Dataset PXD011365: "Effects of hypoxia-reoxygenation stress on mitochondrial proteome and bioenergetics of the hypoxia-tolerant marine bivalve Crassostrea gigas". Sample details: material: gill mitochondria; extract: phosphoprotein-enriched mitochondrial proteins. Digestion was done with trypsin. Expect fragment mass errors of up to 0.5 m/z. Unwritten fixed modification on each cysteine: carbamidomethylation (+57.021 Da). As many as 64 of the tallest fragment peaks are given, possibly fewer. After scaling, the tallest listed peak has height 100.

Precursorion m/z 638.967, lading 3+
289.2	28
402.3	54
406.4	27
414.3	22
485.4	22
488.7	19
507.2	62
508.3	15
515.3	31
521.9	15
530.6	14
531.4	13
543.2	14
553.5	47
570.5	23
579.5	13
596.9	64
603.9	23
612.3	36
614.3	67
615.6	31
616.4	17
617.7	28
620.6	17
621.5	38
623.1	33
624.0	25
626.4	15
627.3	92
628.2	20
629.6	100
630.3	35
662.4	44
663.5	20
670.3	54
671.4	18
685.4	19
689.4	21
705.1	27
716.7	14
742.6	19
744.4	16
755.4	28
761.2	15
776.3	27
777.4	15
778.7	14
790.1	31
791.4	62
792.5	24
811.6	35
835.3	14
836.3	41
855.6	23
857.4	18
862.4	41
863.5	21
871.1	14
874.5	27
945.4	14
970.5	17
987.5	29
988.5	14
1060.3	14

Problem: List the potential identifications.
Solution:
1. KLLQMAGIDDCYTCAR 0.99

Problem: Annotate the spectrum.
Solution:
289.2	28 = n/a
402.3	54 = n/a
406.4	27 = y3
414.3	22 = n/a
485.4	22 = n/a
488.7	19 = n/a
507.2	62 = y4
508.3	15 = y4 isotope
515.3	31 = n/a
521.9	15 = n/a
530.6	14 = y8 2+
531.4	13 = n/a
543.2	14 = b10 2+
553.5	47 = n/a
570.5	23 = n/a
579.5	13 = n/a
596.9	64 = n/a
603.9	23 = n/a
612.3	36 = n/a
614.3	67 = b5
615.6	31 = n/a
616.4	17 = n/a
617.7	28 = n/a
620.6	17 = n/a
621.5	38 = n/a
623.1	33 = b11 2+
624.0	25 = n/a
626.4	15 = n/a
627.3	92 = n/a
628.2	20 = n/a
629.6	100 = n/a
630.3	35 = n/a
662.4	44 = n/a
663.5	20 = n/a
670.3	54 = y5
671.4	18 = y5 isotope
685.4	19 = b6
689.4	21 = n/a
705.1	27 = b12 2+
716.7	14 = y12 2+
742.6	19 = b7
744.4	16 = n/a
755.4	28 = b13 2+
761.2	15 = n/a
776.3	27 = n/a
777.4	15 = n/a
778.7	14 = n/a
790.1	31 = n/a
791.4	62 = n/a
792.5	24 = n/a
811.6	35 = n/a
835.3	14 = b14 2+
836.3	41 = n/a
855.6	23 = b8
857.4	18 = n/a
862.4	41 = n/a
863.5	21 = n/a
871.1	14 = b15 2+
874.5	27 = n/a
945.4	14 = y7
970.5	17 = b9
987.5	29 = n/a
988.5	14 = n/a
1060.3	14 = y8

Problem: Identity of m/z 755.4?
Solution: m/z 755.4: b13 2+, the first 13 residues (KLLQMAGIDDCYT), charge 2+.

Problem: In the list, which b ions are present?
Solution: b5, b6, b7, b8, b9, b10, b11, b12, b13, b14 and b15.

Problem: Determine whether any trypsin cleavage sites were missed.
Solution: 1 in total, after K1.

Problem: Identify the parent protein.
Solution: Small ribosomal subunit protein uS5 (A0A8W8HYK1), residues 250 to 265; number of other genes with the same peptide: 1.